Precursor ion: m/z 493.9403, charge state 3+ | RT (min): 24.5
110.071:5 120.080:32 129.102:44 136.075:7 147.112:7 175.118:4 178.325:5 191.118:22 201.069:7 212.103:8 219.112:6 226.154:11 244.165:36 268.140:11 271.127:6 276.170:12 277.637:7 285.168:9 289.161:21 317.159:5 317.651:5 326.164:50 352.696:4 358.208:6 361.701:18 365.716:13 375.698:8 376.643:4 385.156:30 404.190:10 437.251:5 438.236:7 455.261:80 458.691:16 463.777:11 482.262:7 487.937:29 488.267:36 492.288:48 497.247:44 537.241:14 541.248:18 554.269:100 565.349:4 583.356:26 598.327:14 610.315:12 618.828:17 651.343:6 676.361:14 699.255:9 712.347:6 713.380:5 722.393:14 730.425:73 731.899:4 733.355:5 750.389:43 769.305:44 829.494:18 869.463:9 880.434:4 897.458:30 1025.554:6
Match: QRPDGPVFKPNPK, 99%
Calculated mass: 1478.7994 Da
Error: -0.2 ppm
Explained intensity: 76%
Neutral mass: 1478.799 Da
Residues whose order the peaks leave open: Q1-R2, P3-D4
Interpreted peaks:
- 120.080: F immonium
- 129.102: y1-H2O+
- 147.112: y1+
- 212.103: int PN
- 226.154: y2-H2O+
- 244.165: y2+
- 268.140: b2-NH3+
- 276.170: int FK
- 277.637: b5++
- 285.168: b2+
- 317.159: b6-H2O++
- 317.651: b6-NH3++
- 326.164: b6++
- 358.208: y3+
- 365.716: y6++
- 375.698: b7++
- 437.251: y4-H2O+
- 438.236: y4-NH3+
- 455.261: y4+
- 463.777: y8++
- 487.937: p-H2O+++
- 488.267: p-NH3+++
- 492.288: y9++
- 497.247: b4+
- 537.241: b5-NH3+
- 554.269: b5+
- 583.356: y5+
- 598.327: y11++
- 610.315: b11-NH3++
- 618.828: b11++
- 722.393: a7+
- 730.425: y6+
- 750.389: b7+
- 829.494: y7+
- 869.463: a8+
- 880.434: b8-NH3+
- 897.458: b8+
- 1025.554: b9+

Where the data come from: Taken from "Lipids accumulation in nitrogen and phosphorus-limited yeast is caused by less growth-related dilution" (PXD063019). The study's record names Yarrowia lipolytica and Rhodotorula toruloides. Experimental condition: strain: IFO0880; material: cells; method: label-free data-dependent acquisition, Orbitrap Fusion Lumos. The protease used was trypsin. Ions fragmented via HCD.